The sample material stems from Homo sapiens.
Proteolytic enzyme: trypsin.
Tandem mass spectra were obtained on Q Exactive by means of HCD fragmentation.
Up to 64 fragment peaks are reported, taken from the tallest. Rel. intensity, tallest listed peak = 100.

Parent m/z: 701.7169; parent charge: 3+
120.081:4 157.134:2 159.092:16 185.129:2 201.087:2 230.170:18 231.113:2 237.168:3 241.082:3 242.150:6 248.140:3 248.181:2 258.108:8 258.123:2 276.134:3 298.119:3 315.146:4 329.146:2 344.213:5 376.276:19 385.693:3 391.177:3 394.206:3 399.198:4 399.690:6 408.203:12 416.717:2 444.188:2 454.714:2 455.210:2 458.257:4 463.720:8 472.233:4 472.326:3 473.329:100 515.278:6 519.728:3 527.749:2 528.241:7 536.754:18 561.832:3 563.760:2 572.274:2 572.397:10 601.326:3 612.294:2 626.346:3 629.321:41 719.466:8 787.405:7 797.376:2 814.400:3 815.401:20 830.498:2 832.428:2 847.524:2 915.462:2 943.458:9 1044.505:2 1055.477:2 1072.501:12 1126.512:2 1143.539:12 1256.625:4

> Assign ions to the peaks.
y1	376.276
y2	473.329
y2++	237.168
y3	572.397
y4	719.466
y5	847.524
b1	344.213
b2	458.257
b3	515.278
b4	629.321
b5	815.401
b6	943.458
b7	1072.501
b8	1143.539
b9	1256.625
y5-NH3	830.498
b4-NH3	612.294
b7-NH3	1055.477
b8-NH3	1126.512
a4	601.326
a5	787.405
a6	915.462
a7	1044.505
int(AL-CO)	157.134
int(AL)	185.129
int(EA)	201.087
int(LQ)	242.150
int(QF-CO)	248.140
int(QE)	258.108
int(QF)	276.134
int(WQ)	315.146
int(QEA)	329.146
int(WQE)	444.188
Imm-F	120.081
Imm-W	159.092
cleaved tag	230.170

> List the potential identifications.
- [+229.1629]-NNGNWQEALQFVPK[+229.1629]	0.99

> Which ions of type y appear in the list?
y1, y2, y3, y4 and y5.

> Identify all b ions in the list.
b1, b2, b3, b4, b5, b6, b7, b8 and b9.

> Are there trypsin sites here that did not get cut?
Missed sites: 0.

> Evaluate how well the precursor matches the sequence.
The mass error is -1.2 ppm, as the calculated m/z is 701.7178.